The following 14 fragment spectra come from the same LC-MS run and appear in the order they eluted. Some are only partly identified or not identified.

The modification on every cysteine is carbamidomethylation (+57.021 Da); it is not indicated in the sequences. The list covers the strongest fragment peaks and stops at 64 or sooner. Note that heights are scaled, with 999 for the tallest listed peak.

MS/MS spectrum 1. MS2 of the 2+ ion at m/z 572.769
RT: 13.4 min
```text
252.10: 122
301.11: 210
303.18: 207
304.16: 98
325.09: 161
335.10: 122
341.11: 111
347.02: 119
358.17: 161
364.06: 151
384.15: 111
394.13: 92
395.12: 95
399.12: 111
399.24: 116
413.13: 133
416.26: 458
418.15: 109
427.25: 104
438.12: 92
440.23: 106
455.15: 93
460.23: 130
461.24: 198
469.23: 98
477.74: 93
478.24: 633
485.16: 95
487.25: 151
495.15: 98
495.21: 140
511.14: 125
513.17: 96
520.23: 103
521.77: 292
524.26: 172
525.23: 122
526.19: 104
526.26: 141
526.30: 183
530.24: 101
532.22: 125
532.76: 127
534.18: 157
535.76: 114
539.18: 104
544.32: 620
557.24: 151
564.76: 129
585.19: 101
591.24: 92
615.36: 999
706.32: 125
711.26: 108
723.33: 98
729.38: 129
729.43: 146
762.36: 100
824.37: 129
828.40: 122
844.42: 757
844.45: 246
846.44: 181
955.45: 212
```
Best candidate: GDQNN[Deamidated]AQLQR
Est. probability: 60%
Close rivals: GDQN[Deamidated]NAQLQR 40%
Same sequence; the site is what is uncertain.
Marked peaks (best match): b3 (301.11); y2 (303.18); y3-NH3 (399.24); y3 (416.26); y4 (544.32); y5 (615.36); b7-H2O (711.26); y7 (844.42); y8-NH3 (955.45)

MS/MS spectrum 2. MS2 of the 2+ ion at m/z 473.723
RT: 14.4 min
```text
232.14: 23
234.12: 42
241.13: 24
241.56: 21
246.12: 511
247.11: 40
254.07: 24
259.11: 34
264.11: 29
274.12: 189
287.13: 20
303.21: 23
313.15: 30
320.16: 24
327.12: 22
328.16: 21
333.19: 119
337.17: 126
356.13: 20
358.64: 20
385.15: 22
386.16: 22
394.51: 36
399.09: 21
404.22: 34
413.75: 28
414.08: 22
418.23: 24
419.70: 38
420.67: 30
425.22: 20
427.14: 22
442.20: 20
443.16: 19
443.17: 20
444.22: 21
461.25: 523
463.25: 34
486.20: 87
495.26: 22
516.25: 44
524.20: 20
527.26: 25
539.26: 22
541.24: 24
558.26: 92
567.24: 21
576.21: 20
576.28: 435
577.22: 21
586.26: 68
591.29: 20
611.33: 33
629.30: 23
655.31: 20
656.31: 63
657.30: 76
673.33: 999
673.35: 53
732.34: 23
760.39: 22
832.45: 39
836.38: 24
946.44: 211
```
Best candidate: no reliable match

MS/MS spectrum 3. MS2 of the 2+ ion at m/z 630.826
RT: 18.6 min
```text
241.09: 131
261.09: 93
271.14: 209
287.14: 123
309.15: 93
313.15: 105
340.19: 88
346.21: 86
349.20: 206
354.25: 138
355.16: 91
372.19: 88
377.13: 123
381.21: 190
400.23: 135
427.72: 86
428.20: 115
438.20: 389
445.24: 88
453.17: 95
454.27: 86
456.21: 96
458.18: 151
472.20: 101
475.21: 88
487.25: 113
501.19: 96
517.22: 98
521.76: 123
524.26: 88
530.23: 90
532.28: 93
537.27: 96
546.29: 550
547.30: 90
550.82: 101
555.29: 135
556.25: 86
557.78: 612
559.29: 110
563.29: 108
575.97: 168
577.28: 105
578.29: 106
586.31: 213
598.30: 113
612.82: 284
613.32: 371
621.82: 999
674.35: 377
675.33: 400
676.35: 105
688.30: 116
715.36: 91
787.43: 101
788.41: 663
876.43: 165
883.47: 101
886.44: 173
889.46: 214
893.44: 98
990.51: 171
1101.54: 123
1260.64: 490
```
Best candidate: AAQTTLQ[Deamidated]EAQAK
Est. probability: 95%
Marked peaks: b3 (271.14); y3 (346.21); b4-NH3 (355.16); b4 (372.19); y8^2 (445.24); b5-NH3 (456.21); y9-NH3^2 (487.25); y5 (546.29); y11-H2O^2 (586.31); p-H2O^2 (621.82); y6 (675.33); b7 (715.36); y7 (788.41); y8 (889.46); y9 (990.51); y10-NH3 (1101.54); p (1260.64)

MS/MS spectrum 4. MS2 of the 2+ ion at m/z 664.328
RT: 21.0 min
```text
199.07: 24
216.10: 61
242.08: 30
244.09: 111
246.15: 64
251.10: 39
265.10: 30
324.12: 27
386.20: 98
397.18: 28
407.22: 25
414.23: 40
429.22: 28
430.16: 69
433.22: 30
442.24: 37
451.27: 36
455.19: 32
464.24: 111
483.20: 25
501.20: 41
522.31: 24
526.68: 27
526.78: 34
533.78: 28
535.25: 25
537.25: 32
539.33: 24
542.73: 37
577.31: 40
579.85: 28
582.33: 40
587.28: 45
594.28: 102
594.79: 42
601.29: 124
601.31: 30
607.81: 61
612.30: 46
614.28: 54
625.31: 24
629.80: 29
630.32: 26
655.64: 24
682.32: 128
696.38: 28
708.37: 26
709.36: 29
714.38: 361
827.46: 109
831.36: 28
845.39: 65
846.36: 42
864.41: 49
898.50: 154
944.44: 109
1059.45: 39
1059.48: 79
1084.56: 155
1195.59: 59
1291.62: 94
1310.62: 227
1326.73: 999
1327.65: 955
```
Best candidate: N[Deamidated]QGEAILHSTEK
Est. probability: 80%
Close rivals: NQ[Deamidated]GEAILHSTEK 20%
Same sequence; the site is what is uncertain.
Marked peaks (best match): a2 (216.10); b2 (244.09); y7^2 (414.23); b4 (430.16); internal HSTE (455.19); y4 (464.24); b5 (501.20); y10-H2O^2 (533.78); y5 (601.29); b6 (614.28); y6-H2O (696.38); b7-H2O (709.36); y6 (714.38); y7 (827.46); b8 (864.41); y8 (898.50); y10 (1084.56); y11-NH3 (1195.59); p (1327.65)

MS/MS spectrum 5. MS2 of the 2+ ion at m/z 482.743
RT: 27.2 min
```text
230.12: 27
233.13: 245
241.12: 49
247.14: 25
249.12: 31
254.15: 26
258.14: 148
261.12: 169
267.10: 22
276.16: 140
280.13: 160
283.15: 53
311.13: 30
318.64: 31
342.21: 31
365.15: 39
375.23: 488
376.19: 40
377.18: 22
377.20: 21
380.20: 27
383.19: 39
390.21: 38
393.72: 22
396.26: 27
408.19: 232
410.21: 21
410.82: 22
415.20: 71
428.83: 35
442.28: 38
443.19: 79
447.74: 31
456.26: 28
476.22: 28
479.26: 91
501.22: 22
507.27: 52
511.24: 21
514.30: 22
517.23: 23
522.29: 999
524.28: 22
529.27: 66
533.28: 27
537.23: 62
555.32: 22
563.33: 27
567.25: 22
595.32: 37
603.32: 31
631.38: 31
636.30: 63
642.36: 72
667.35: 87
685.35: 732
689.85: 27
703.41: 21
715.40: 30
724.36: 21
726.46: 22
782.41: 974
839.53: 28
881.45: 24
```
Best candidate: [Glu->pyro-Glu]-EAPYFVEK
Est. probability: 75%
Close rivals: none of these 25%
Marked peaks: internal PY-CO (233.13); y2-H2O (258.14); internal PY (261.12); y2 (276.16); b3 (280.13); y3 (375.23); internal FVE (376.19); y6-NH3^2 (383.19); internal PYF (408.19); internal YFV (410.21); a4 (415.20); b4 (443.19); y4 (522.29); internal PYFVE (636.30); y5-H2O (667.35); y5 (685.35); y6 (782.41)

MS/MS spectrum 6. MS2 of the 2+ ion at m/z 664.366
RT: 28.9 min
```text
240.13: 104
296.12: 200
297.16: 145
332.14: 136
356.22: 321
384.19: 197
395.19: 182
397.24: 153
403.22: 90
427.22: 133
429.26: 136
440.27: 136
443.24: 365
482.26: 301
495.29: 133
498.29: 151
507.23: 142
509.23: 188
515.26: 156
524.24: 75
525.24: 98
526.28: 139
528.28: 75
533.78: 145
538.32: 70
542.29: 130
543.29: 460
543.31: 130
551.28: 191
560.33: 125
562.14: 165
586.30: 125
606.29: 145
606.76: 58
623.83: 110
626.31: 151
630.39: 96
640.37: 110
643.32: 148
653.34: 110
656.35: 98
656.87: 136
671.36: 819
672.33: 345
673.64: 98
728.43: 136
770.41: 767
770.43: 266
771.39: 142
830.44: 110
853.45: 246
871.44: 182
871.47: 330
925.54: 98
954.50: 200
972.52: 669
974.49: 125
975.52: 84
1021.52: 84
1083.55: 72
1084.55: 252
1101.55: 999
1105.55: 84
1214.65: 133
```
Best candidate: LIETTVEVNT[Dehydrated]AR
Est. probability: 85%
Close rivals: none of these 15%
Marked peaks: internal VNT[Dehydrated] (297.16); b3 (356.22); y4 (443.24); y5 (542.29); y10^2 (551.28); y6-H2O (653.34); y6 (671.36); y7 (770.41); y8-H2O (853.45); y8 (871.47); y9-H2O (954.50); y9 (972.52); y10-H2O (1083.55); y10 (1101.55); y11 (1214.65)

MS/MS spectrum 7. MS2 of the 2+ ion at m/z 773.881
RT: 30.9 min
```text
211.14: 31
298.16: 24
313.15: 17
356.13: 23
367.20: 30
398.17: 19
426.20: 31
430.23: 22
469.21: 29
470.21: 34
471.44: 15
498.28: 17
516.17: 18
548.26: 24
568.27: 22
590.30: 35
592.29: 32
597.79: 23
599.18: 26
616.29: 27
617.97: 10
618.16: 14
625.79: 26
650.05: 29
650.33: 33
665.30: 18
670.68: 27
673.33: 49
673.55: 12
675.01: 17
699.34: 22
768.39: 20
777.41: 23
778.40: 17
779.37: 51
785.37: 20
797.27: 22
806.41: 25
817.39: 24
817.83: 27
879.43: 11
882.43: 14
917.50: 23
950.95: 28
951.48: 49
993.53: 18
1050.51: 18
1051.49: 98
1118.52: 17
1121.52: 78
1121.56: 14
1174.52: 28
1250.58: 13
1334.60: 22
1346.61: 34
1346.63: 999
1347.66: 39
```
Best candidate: no confident match

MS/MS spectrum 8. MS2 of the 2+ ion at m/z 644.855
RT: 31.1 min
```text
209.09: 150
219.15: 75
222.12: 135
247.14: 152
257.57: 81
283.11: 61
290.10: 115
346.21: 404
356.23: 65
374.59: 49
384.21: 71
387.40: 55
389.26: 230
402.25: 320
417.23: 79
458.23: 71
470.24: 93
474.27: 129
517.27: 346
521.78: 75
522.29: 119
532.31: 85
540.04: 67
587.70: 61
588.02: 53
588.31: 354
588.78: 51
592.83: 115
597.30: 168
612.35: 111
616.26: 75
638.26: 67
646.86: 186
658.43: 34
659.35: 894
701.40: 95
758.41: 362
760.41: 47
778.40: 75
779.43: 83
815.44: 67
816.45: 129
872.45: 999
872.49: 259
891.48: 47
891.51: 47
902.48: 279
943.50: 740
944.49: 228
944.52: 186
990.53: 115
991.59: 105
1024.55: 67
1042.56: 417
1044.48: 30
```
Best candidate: FVVAGGVAAN[Deamidated]GAVR
Est. probability: 90%
Marked peaks: a2 (219.15); b2 (247.14); b3 (346.21); y4 (402.25); b5 (474.27); y5 (517.27); y12^2 (521.78); y6 (588.31); b7-H2O (612.35); y7 (659.35); b8 (701.40); y8 (758.41); y9 (815.44); y10 (872.45); y11 (943.50); b11 (944.49); y12 (1042.56)

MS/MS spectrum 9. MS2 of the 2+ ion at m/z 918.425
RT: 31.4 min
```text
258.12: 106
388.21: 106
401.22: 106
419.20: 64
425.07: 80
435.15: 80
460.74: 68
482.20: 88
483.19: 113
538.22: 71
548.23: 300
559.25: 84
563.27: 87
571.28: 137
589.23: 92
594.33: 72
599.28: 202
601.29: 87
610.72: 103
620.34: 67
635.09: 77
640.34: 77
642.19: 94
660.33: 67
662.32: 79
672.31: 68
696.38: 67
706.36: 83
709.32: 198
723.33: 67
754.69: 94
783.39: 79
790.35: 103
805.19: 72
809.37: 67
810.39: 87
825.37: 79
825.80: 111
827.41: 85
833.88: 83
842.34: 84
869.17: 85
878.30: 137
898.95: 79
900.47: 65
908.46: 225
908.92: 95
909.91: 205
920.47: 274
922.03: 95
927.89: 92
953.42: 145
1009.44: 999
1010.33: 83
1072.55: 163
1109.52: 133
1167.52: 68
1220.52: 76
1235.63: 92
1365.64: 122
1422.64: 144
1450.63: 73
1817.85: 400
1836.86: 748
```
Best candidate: GLNEGQQVGYELEQ[Deamidated]DR
Est. probability: 55%
Close rivals: none of these 45%
Marked peaks: y4 (548.23); a6 (571.28); b6 (599.28); b7-H2O (709.32); y6 (790.35); b8-NH3 (809.37); p-NH3^2 (909.91); y7 (953.42); y9 (1109.52); y10-NH3 (1220.52); y11 (1365.64); y12 (1422.64)

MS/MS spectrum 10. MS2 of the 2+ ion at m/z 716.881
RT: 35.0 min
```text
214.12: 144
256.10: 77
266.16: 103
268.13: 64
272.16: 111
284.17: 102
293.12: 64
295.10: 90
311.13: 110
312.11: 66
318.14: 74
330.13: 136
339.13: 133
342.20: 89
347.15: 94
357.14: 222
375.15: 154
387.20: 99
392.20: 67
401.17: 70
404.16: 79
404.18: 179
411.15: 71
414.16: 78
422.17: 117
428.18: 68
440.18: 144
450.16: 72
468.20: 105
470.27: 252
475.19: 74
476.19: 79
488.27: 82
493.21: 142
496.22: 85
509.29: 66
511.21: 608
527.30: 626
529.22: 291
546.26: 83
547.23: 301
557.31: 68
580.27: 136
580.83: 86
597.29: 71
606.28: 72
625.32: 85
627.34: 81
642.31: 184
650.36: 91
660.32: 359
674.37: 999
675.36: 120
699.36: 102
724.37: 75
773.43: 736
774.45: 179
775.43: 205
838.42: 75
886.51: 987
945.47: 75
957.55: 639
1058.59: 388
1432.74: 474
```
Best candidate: N[Deamidated]GTTTALVFGSVHK
Est. probability: 95%
Marked peaks: b3-H2O (256.10); y2-H2O (266.16); y2 (284.17); a4 (347.15); b4-H2O (357.14); b4 (375.15); y4 (470.27); b5 (476.19); y5-H2O (509.29); y5 (527.30); b6-H2O (529.22); b6 (547.23); b7-H2O (642.31); y13-H2O^2 (650.36); b7 (660.32); y6 (674.37); y7 (773.43); y8 (886.51); b10-H2O (945.47); y9 (957.55); y10 (1058.59); p (1432.74)

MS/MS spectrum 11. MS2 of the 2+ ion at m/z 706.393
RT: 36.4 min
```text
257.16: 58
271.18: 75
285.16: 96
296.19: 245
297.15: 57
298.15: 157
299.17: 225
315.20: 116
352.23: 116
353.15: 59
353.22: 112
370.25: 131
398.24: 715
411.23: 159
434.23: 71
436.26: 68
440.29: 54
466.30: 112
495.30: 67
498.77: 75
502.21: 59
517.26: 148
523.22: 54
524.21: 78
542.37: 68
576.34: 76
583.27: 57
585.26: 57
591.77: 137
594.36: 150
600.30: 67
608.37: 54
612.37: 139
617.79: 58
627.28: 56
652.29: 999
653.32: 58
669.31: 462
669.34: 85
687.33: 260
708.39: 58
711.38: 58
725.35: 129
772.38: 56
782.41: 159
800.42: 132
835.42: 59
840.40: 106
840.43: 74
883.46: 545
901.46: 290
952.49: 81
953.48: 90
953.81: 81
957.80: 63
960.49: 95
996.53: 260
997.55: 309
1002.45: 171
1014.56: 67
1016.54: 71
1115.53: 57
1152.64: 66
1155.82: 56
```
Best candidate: GAIGVITLST[Dehydrated]PSGEK
Est. probability: 75%
Close rivals: GAIGVITLS[Dehydrated]TPSGEK 10%; none of these 15%
Same sequence; the site is what is uncertain.
Marked peaks (best match): a4 (271.18); b4 (299.17); a5 (370.25); b5 (398.24); y10-H2O^2 (498.77); y5 (517.26); y6-NH3 (583.27); b7-H2O (594.36); y6 (600.30); b7 (612.37); y7-H2O (669.31); y7 (687.33); y8-H2O (782.41); y8 (800.42); y9-H2O (883.46); y9 (901.46); y10-H2O (996.53); y10 (1014.56); y12-H2O (1152.64)

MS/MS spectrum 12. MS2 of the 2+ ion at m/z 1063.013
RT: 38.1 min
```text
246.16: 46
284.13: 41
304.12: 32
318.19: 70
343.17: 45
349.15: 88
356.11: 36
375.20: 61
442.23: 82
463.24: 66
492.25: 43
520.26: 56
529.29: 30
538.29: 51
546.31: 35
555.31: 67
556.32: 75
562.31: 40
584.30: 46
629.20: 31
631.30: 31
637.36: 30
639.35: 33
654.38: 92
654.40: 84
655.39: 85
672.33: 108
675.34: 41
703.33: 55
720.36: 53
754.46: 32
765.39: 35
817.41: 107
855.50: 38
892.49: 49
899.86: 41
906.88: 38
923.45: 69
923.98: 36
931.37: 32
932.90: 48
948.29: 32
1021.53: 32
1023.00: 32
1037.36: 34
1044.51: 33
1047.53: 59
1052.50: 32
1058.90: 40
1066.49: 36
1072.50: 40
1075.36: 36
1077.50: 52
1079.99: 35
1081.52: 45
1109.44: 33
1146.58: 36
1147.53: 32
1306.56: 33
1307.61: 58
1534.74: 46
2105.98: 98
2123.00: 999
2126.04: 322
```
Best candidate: NDLVIVVTYCQM[Oxidation]PAEEAR as its M+1 isotope
Est. probability: 65%
Close rivals: none of these 35%
Marked peaks: b3 (343.17); y3 (375.20); b4 (442.23); b5-NH3 (538.29); b5 (555.31); b6-NH3 (637.36); b6 (654.38); y6 (672.33)

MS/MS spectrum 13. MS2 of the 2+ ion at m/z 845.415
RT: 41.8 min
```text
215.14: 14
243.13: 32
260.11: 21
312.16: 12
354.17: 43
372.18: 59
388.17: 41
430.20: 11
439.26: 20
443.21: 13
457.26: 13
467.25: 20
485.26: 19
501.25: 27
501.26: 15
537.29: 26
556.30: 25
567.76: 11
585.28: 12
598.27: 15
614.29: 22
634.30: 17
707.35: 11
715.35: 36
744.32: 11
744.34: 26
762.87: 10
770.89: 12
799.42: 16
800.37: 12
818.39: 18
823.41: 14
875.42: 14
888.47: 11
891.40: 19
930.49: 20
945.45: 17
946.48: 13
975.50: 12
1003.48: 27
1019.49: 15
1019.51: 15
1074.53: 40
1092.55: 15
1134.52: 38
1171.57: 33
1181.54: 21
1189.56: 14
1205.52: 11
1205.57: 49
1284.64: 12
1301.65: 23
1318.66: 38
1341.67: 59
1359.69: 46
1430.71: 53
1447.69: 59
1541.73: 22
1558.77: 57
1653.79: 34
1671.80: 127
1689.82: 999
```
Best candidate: MQGAFVPSTREYFR as its M+1 isotope
Est. probability: 65%
Close rivals: none of these 35%
Marked peaks: b2 (260.11); b4 (388.17); y3 (485.26); y4 (614.29); b6 (634.30); y12^2 (715.35); y13-NH3^2 (770.89); b8-H2O (800.37); b8 (818.39); y10-NH3 (1284.64); y10 (1301.65)

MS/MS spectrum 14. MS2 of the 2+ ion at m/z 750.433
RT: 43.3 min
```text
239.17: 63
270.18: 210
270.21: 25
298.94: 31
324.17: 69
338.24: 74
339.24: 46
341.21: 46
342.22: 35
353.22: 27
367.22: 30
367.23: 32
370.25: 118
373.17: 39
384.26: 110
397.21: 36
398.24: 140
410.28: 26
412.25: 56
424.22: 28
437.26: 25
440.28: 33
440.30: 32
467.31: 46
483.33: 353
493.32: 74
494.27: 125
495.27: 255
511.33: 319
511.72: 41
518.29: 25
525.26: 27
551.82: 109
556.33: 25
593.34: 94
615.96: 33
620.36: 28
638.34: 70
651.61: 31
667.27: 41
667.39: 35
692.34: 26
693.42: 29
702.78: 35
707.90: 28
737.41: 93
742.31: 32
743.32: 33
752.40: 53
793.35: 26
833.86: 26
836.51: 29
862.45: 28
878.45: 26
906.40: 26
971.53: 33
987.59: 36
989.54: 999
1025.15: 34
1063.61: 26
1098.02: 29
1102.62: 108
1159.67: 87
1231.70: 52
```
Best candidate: GIVAGLPEAVVGIAPH
Est. probability: 99%
Marked peaks: b3 (270.18); y3 (324.17); b4 (341.21); a5 (370.25); internal GLPE (397.21); b5 (398.24); y4 (437.26); a6 (483.33); b6-H2O (493.32); y5 (494.27); y10^2 (495.27); b6 (511.33); y11^2 (551.82); y6 (593.34); b8 (737.41); y10-H2O (971.53); y10 (989.54); b12 (1063.61); y11 (1102.62); y12 (1159.67)

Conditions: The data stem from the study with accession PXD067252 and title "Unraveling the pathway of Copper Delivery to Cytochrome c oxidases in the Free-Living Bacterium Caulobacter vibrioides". Sample species: Caulobacter vibrioides NA1000. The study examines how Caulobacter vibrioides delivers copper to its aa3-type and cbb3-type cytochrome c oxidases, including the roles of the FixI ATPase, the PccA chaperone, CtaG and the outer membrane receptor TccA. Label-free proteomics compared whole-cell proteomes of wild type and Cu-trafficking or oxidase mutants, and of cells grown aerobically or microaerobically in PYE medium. Sample conditions: strain: NA1000; material: whole cells. Digestion protease: trypsin. Data acquired on timsTOF Pro.